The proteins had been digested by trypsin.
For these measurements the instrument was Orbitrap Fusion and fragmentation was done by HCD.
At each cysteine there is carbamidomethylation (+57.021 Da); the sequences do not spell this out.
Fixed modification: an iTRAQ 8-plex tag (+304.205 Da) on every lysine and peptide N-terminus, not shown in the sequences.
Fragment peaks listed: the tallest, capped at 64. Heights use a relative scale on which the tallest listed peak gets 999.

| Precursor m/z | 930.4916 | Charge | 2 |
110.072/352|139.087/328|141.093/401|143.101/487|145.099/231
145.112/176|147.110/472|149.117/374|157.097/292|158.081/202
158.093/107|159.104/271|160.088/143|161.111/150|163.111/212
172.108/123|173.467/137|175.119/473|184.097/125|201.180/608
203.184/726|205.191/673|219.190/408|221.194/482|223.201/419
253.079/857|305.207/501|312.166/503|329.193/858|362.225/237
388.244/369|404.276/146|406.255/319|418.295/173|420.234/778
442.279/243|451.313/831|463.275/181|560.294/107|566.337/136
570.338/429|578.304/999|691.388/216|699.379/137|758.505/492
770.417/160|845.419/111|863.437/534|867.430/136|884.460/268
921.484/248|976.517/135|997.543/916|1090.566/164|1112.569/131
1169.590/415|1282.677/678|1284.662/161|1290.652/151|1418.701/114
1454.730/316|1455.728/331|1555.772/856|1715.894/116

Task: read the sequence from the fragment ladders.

Precursor record: m/z 930.4916 | charge 2+ | neutral mass 1858.969 Da.

Beginning at water plus a proton (19.018), read the y ions from the C-terminus:
y1 175.119: +156.101 = R
y3 329.193: +154.074 = possibly G + P
y4 442.279: +113.086 = L/I
y5 570.338: +128.059 = Q
y6 699.379: +129.041 = E
y7 770.417: +71.038 = A
y8 884.460: +114.043 = N
y9 997.543: +113.083 = L/I
y10 1112.569: +115.026 = D
y11 1169.590: +57.021 = G
y12 1282.677: +113.087 = L/I
y14 1454.730: +172.053 = possibly D + G
What is left from the last y ion to MH+: 405.25 = T with the terminal +304.21

b series (read from the N-terminus; start 1.007, a proton):
b1 406.255: +405.248 = T with the terminal +304.21
b2 463.275: +57.020 = G
b3 578.304: +115.029 = D
b4 691.388: +113.084 = L/I
b6 863.437: +172.049 = possibly D + G
b7 976.517: +113.080 = L/I
b8 1090.566: +114.049 = N
b10 1290.652: +200.086 = possibly A + E
b11 1418.701: +128.049 = Q

Combined: TGDLGDLNAEQL<gap 154.074>R. These steps give only the mass of each gap. Leu and Ile weigh the same, so both are written L.

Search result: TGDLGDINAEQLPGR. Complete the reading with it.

PG accounts for the 154.074 gap (calc. 154.074).
Whole peptide: calculated 1858.969 Da, measured 1858.969.

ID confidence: very high, 99%
Labelled peaks:
ion	m/z
y1-17	158.093
y1	175.119
y3-17	312.166
y3	329.193
b1	406.255
y4	442.279
b2	463.275
b3-18	560.294
y5	570.338
b3	578.304
b4	691.388
y6	699.379
y7	770.417
b6-18	845.419
b6	863.437
y8-17	867.430
y8	884.460
parent-18(2+)	921.484
b7	976.517
y9	997.543
b8	1090.566
y10	1112.569
y11	1169.590
y12	1282.677
b10	1290.652
b11	1418.701
y14	1454.730
y14 M+1	1455.728